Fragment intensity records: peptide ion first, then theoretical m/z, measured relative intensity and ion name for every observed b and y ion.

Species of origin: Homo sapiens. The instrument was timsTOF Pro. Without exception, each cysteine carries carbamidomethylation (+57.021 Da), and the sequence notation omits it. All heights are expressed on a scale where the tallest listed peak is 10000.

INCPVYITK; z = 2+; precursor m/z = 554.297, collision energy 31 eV
361.245; 9268 = y3
524.308; 3740 = y4
623.376; 5693 = y5
720.429; 10000 = y6
880.460; 2847 = y7
994.503; 5854 = y8

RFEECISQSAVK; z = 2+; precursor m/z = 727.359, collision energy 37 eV
246.181; 4856 = y2
317.218; 10000 = y3
404.250; 4629 = y4
532.309; 7256 = y5
562.262; 7373 = b4
619.341; 6514 = y6
722.293; 5771 = b5
835.377; 4971 = b6
922.409; 4343 = b7
1021.498; 1200 = y9
1050.467; 5259 = b8
1137.499; 4285 = b9
1150.541; 4685 = y10
1208.536; 4172 = b10
1307.605; 4800 = b11

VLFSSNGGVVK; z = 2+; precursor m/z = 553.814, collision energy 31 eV
459.293; 8848 = y5
660.367; 5923 = y7
747.400; 10000 = y8
894.468; 8921 = y9
1007.552; 5845 = y10

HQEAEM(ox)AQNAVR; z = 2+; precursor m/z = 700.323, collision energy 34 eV
266.125; 3774 = b2
345.224; 5430 = y3
395.167; 7349 = b3
466.204; 10000 = b4
587.326; 1390 = y5
595.247; 3643 = b5
658.363; 8940 = y6
805.398; 3245 = y7
813.320; 2715 = b7
934.441; 5366 = y8
941.378; 5894 = b8
1005.478; 2981 = y9
1126.458; 4041 = b10
1134.521; 4636 = y10
1225.527; 4041 = b11
1262.579; 1458 = y11

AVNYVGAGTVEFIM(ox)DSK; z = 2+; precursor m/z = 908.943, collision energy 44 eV
285.156; 5962 = b3
448.219; 10000 = b4
496.207; 10000 = y4
547.287; 6826 = b5
604.309; 5962 = b6
675.346; 7598 = b7
756.360; 5864 = y6
1085.518; 5576 = y9
1142.540; 4712 = y10
1208.595; 5190 = b12
1270.598; 7979 = y12
1369.667; 4519 = y13
1532.730; 2788 = y14

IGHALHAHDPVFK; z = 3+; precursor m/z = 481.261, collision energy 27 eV
294.181; 5864 = y2
308.172; 9932 = b3
315.180; 8760 = b6++
393.250; 4966 = y3
475.746; 10000 = y8++
490.302; 5171 = y4
492.293; 4827 = b5
532.288; 9175 = y9++
567.806; 9795 = y10++
605.329; 7930 = y5
629.352; 5171 = b6
636.336; 8071 = y11++
664.847; 7173 = y12++
700.389; 6138 = b7
742.388; 6274 = y6
813.425; 3586 = y7
950.484; 6274 = y8
1134.605; 4622 = y10
1148.596; 2827 = b11